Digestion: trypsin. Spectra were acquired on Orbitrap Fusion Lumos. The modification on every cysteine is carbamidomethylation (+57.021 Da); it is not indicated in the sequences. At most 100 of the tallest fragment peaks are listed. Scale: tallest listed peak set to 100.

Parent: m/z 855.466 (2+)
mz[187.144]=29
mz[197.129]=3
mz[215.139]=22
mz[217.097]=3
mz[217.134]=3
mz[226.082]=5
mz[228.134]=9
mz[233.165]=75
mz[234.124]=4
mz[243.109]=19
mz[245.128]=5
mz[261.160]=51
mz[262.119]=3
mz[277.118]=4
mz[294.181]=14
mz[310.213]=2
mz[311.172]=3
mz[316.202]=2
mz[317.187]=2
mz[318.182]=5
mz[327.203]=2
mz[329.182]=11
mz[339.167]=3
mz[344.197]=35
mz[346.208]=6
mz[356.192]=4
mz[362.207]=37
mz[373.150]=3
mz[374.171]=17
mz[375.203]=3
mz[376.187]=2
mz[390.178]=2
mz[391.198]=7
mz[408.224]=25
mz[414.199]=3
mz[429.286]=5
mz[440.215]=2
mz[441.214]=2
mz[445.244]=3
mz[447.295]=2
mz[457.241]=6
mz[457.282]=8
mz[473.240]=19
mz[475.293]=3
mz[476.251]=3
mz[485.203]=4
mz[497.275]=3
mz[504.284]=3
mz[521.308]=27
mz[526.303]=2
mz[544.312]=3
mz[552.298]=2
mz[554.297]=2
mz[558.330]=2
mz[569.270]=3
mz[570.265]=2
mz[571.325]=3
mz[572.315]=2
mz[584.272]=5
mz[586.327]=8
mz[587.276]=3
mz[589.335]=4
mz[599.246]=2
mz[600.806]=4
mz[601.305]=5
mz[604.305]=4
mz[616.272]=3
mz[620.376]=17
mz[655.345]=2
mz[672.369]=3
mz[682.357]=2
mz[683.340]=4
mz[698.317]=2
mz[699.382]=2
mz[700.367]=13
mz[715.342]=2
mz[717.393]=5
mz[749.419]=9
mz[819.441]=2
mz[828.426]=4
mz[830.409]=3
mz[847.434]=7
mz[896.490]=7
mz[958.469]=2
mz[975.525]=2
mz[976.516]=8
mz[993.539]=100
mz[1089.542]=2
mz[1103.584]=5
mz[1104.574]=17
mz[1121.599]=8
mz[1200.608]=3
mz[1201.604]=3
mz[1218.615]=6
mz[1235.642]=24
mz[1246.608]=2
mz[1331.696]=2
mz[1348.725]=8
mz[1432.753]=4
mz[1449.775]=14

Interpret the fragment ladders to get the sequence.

The neutral mass is 1708.917 Da for the 2+ precursor at m/z 855.466.

y series, reading in from the C-terminus, initial value water plus a proton (19.018):
y2 294.181: +275.163 = perhaps F + K (order unknown)
y3 408.224: +114.043 = N
y4 521.308: +113.084 = L/I
y5 620.376: +99.068 = V
y6 749.419: +129.043 = E
y7 896.490: +147.071 = F
y8 993.539: +97.049 = P
y9 1121.599: +128.060 = Q
y10 1235.642: +114.043 = N
y11 1348.725: +113.083 = L/I
y12 1449.775: +101.050 = T
The last y ion falls 260.15 short of MH+, which corresponds to perhaps F + L/I (order unknown)

Beginning at a proton (1.007), read the b ions from the N-terminus:
b2 261.160: +260.153 = perhaps F + L/I (order unknown)
b3 362.207: +101.047 = T
b4 475.293: +113.086 = L/I
b5 589.335: +114.042 = N
b6 717.393: +128.058 = Q

Together the steps give {260.153}TLNQPFEVLN{275.163}, with each open stretch written as its mass. Each L may be isoleucine.

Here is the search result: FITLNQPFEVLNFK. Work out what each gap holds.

- FI: calculated 260.152, observed 260.153
- FK: calculated 275.163, observed 275.163
The peptide's calculated mass is 1708.919 Da.

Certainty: 0.99
Assigned peaks: y8 (993.539); a2 (233.165); b2 (261.160); b3 (362.207); b3-H2O (344.197); int IT-CO (187.144); y4 (521.308); y3 (408.224); y10 (1235.642); int IT (215.139); int PFEV (473.240); int NQ (243.109); int PFE (374.171); y9-NH3 (1104.574); y5 (620.376); y2 (294.181); y12 (1449.775); b6-NH3 (700.367); int TLN (329.182); y6 (749.419); int LN (228.134); y11 (1348.725); y8-NH3 (976.516); b4-H2O (457.282); int PFEVL (586.327); y9 (1121.599); y3-NH3 (391.198); y7 (896.490); int TLNQ (457.241); y10-NH3 (1218.615); int PF (245.128); y9-H2O (1103.584); b6 (717.393); int LNQ (356.192); b5 (589.335); y12-NH3 (1432.753); int FE (277.118); int NF-CO (234.124); b5-H2O (571.325); b4 (475.293); int IT-H2O (197.129); int NF (262.119); int PF-CO (217.134); int LNF (375.203); y8 2+ (497.275); int TLN-H2O (311.172); y4-NH3 (504.284); int VLN (327.203); y9-H2O 2+ (552.298); y11-NH3 (1331.696); a4 (447.295); int FEV (376.187); b6-H2O (699.382); y8-H2O (975.525)